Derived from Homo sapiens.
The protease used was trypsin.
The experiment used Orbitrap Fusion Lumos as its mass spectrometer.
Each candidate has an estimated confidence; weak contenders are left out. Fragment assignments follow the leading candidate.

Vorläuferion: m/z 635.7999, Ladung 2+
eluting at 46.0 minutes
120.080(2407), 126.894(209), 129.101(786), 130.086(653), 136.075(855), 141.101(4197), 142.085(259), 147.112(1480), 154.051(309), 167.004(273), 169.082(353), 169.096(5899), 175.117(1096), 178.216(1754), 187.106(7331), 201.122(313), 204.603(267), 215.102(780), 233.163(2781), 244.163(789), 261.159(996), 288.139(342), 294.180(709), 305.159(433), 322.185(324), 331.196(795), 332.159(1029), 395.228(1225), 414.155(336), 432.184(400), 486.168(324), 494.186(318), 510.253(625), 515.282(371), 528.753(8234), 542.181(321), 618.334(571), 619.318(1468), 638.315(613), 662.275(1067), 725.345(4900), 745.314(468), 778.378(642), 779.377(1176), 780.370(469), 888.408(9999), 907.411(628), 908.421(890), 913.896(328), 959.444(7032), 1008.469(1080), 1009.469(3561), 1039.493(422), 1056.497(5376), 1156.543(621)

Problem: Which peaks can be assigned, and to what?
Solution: 147.112 y1 +K | 294.180 y2 +F | 395.228 y3 +T | 510.253 y4 +D | 638.315 y5 +Q | 725.345 y6 +S | 888.408 y7 +Y | 959.444 y8 +A | 1056.497 y9 +P | 528.753 y9++ | 215.102 b2 +DV | 129.101 y1-H2O | 130.086 y1-NH3 | 187.106 a2 | 141.101 int PA-CO | 169.096 int PA | 332.159 int PAY | 494.186 int YSQD | 662.275 int PAYSQD | 120.080 immonium F | 136.075 immonium Y

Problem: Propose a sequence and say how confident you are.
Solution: {"DVPAYSQDTFK": "99%"}

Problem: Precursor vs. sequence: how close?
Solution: Computed m/z 635.8011, giving -2.0 ppm error.

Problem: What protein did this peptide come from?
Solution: Dolichyl-diphosphooligosaccharide--protein glycosyltransferase subunit 1 (RPN1, P04843), residues 205 to 215.

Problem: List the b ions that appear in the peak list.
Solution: b2.